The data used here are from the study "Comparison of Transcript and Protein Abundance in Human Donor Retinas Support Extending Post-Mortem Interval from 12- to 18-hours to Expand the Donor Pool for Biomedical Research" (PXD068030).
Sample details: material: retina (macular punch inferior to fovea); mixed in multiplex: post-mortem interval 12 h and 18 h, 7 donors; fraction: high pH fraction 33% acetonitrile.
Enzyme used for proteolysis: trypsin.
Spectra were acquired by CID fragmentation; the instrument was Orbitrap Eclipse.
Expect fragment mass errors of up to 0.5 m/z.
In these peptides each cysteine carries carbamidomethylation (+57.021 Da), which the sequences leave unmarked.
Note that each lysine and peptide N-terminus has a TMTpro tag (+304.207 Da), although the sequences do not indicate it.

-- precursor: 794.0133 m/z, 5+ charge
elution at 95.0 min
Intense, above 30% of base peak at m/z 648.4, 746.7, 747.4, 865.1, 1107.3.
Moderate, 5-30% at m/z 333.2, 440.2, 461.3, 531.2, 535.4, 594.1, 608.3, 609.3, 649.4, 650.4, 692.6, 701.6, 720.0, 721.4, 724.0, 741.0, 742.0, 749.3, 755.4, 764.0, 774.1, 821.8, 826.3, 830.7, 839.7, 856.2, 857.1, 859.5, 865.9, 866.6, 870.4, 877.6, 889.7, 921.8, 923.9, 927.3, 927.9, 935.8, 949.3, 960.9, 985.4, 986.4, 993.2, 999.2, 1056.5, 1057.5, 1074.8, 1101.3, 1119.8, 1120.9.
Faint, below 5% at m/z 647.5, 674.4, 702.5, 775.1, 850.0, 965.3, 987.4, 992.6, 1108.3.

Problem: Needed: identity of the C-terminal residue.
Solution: R = arginine.

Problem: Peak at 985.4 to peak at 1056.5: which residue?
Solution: The gap amounts to 71.1; the matching residue is alanine (A) at residue mass 71.0.

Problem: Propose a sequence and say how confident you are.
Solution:
1. MVIPGGIDVNTYLQKPSQGMTAADDFFQGTR (0.99)

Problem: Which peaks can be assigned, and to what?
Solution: y3+ (333.2), y4+ (461.3), b2+ (535.4), y5+ (608.3), y5+ 13C (609.3), b3+ (648.4), b3+ 13C (649.4), y17+++ (721.4), y6+ (755.4), y18+++ or y14-H2O++ (764.0), b6+ (859.5), y16++ (865.1), y7+ (870.4), y21+++ (889.7), y8+ (985.4), y8+ 13C (986.4), y24+++ (999.2), y9+ (1056.5), y9+ 13C (1057.5), y28+++ (1107.3), b15++ (1119.8)

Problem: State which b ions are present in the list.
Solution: b2, b3, b6 and b15.

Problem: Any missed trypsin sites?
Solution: No missed cleavages.

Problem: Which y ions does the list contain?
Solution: y3, y4, y5, y6, y7, y8, y9, y16, y17, y21, y24 and y28.

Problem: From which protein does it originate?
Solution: Dihydropyrimidinase-related protein 1 (CRMP1, Q14194), residues 64 to 94.